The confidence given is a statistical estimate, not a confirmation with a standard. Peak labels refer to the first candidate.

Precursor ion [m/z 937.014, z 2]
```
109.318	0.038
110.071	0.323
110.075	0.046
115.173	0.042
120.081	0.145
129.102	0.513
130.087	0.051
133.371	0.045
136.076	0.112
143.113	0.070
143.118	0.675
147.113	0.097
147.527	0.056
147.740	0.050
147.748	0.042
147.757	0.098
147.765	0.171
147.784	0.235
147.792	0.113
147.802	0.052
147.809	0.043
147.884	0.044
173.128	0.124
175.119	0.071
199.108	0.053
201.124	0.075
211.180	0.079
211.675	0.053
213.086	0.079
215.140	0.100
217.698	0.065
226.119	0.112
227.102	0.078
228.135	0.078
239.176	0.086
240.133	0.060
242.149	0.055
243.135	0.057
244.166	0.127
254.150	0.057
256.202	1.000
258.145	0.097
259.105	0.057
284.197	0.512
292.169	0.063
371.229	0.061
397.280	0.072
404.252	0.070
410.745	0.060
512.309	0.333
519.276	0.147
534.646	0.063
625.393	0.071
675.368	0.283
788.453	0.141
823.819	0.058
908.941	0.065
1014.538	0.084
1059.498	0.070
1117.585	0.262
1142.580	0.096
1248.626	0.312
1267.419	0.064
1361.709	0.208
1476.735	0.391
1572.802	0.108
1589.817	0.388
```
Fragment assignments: none made
Candidate peptides: not identified
Precursor neutral mass: 1872.013 Da

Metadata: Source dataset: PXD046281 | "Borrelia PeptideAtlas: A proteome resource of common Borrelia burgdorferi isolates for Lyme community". The sample was sourced from Borreliella burgdorferi. Sample details: run type: fraction series; strain: B31-5A4; extract: total proteome, high pH reversed-phase fractionation; fraction: fraction 5.